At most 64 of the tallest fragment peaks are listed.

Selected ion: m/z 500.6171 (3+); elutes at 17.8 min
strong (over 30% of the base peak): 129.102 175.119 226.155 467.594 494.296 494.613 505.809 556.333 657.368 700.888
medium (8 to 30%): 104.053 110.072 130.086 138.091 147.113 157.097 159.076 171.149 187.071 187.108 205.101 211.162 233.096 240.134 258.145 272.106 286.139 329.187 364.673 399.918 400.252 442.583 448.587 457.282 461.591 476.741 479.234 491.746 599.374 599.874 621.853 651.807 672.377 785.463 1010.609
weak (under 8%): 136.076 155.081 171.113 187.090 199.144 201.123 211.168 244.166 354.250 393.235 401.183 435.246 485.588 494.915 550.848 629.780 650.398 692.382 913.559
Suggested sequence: VGTMTPKKPNSALR (prob. 0.99)
PTMs: none
Formula: C64H114N20O19S
Calculated monoisotopic mass: 1498.8290 Da
Taxon: Bacillus subtilis
Ion assignments: 129.102 is a2; 505.809 is y9 2+; 657.368 is y6; 700.888 is y13 2+; 467.594 is y13 3+; 226.155 is internal PK; 494.613 is p-H2O 3+; 556.333 is y10 2+; 175.119 is y1; 157.097 is b2; 258.145 is b3; 672.377 is y12 2+; 621.853 is y11 2+; 448.587 is y12 3+; 785.463 is y7; 1010.609 is y9; 159.076 is internal GT; 329.187 is y6 2+; 457.282 is y8 2+; 205.101 is internal TM-CO; 233.096 is internal TM; 104.053 is immonium M; 240.134 is b3-H2O; 354.250 is internal PKK; 393.235 is y7 2+; 913.559 is y8

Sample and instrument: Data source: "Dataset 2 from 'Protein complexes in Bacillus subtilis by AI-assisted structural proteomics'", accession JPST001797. Organism(s): Bacillus subtilis subsp. subtilis str. 168. In-cell DSSO crosslinking, lysis, insoluble debris fraction, tryptic digestion, SCX enrichment/fractionation then peptide SEC; LC-MS/MS on Q Exactive HF with Ultimate 3000 UHPLC. Conditions of this sample: strain: 168; material: cell debris (insoluble fraction); treatment: in-cell crosslinking with DSSO; fraction: SCX 14. Peptides were generated by digestion with trypsin. Acquisition instrument: Q Exactive HF.